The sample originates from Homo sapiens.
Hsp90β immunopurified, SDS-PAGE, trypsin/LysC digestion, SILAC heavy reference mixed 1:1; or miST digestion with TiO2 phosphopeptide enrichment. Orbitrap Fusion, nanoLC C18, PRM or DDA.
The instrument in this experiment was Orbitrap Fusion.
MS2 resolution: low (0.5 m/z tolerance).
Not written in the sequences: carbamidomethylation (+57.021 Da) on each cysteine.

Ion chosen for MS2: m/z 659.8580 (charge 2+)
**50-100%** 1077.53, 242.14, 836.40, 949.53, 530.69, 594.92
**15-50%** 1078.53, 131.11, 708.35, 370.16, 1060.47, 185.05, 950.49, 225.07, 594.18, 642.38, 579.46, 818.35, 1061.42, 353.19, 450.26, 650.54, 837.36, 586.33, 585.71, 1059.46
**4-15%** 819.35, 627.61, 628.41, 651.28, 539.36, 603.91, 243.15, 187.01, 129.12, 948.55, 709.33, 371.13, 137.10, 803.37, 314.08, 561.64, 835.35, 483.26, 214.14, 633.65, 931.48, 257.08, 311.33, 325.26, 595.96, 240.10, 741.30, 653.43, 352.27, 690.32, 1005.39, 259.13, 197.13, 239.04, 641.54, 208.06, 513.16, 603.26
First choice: LQQLQEEK(+8.01)ER(+10.01)
Confidence: 99%
Close rivals: none
Mods: a heavy SILAC label on K8 and a heavy SILAC label on R10
Chemical formula: C42[13C]12H93N11[15N]6O20
Monoisotopic mass: 1317.7007 Da
Precursor mass error: +0.5 ppm
Explained intensity: 54%
Protein match: Differentially expressed in FDCP 6 homolog (DEF6, Q9H4E7)
Protein positions: 350-359
Measured neutral mass: 1317.701 Da
Peak labels: y1 185.05, y2 314.08, y3 450.26, y5 708.35, y6 836.40, y7 949.53, y8 1077.53, y8^2 539.36, y9^2 603.26, b2 242.14, b3 370.16, b4 483.26, b8 1005.39, y5-H2O 690.32, y6-H2O 818.35, y7-H2O 931.48, b2-NH3 225.07, b3-H2O 352.27, b3-NH3 353.19, a2 214.14, b3 13C 371.13, y5 13C 709.33, y6 13C 837.36, y7 13C 950.49, y8 13C 1078.53